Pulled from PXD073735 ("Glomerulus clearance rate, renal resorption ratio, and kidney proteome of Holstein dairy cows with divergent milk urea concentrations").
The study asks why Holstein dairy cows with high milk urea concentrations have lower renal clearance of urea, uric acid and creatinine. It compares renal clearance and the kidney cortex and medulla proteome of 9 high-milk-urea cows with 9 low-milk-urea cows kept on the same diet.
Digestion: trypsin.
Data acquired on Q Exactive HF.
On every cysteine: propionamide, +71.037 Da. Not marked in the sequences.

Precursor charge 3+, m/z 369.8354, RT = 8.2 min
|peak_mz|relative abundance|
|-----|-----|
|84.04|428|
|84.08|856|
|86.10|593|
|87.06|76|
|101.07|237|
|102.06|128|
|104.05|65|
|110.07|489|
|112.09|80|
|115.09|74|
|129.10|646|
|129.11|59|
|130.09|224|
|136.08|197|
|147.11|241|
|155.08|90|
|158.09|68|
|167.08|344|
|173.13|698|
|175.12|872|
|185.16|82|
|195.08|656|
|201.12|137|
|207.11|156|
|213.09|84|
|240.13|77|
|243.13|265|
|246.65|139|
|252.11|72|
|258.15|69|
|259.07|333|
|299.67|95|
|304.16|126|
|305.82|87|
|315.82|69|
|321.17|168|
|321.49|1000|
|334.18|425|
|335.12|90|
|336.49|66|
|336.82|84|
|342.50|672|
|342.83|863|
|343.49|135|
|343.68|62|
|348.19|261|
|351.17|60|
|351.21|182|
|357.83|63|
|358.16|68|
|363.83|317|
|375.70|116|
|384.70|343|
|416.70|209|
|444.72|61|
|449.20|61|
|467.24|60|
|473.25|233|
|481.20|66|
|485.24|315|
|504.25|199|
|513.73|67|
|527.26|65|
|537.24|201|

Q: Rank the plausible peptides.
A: QM(ox)M(ox)SIHNSK (0.99)

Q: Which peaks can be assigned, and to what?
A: 84.04 (imm Q-NH3), 84.08 (imm K-NH3), 86.10 (imm L/I), 87.06 (imm N), 101.07 (a1), 104.05 (imm M), 110.07 (imm H), 129.10 (y1-H2O), 130.09 (y1-NH3), 147.11 (y1), 243.13 (y4^2), 259.07 (b2-NH3), 299.67 (y5^2), 334.18 (y6-H2O^2), 348.19 (y3), 363.83 (parent-H2O^3), 384.70 (y7-CH4SO^2), 416.70 (y7^2), 467.24 (y4-H2O), 481.20 (b8^2), 485.24 (y4)

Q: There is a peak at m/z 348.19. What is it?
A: That's y3 at m/z 348.19, in other words the last 3 residues (NSK), charge 1+.

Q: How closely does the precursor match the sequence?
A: Compared with the calculated m/z (369.8356), the error amounts to -0.4 ppm.